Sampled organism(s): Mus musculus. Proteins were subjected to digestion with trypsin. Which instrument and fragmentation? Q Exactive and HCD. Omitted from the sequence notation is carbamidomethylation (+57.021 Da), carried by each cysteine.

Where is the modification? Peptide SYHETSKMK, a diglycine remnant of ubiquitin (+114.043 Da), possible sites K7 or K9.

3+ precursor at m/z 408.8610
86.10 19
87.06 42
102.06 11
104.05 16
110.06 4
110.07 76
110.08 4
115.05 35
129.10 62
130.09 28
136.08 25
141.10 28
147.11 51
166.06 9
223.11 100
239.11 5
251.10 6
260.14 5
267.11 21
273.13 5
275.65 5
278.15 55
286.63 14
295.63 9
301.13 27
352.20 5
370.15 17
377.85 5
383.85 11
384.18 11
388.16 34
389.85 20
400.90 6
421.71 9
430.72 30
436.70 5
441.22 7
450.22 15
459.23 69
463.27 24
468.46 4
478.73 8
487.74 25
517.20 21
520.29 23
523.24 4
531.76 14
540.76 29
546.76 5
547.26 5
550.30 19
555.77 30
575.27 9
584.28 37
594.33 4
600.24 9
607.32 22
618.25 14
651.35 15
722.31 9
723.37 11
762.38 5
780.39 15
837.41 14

K7 bears the modification, and the peptide is SYHETSK(+114.04)MK. Modification at K7 explains y_1 at 147.11 and y_2 at 278.15; modification at K9 does not.

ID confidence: 99%
Marked peaks:
a_2	223.11
H immonium	110.07
y_1-H2O	129.10
y_2	278.15
y_1	147.11
b_3	388.16
y_1-NH3	130.09
int(YH)	301.13
y_7++	487.74
Y immonium	136.08
y_3	520.29
y_4	607.32
int(HE)	267.11
b_4	517.20
b_3-H2O	370.15
M immonium	104.05
y_6	837.41
b_5	618.25
E immonium	102.06
b_5-H2O	600.24
y_7-H2O++	478.73
b_2	251.10
int(YH-CO)	273.13
y_2-H2O	260.14
int(HE-CO)	239.11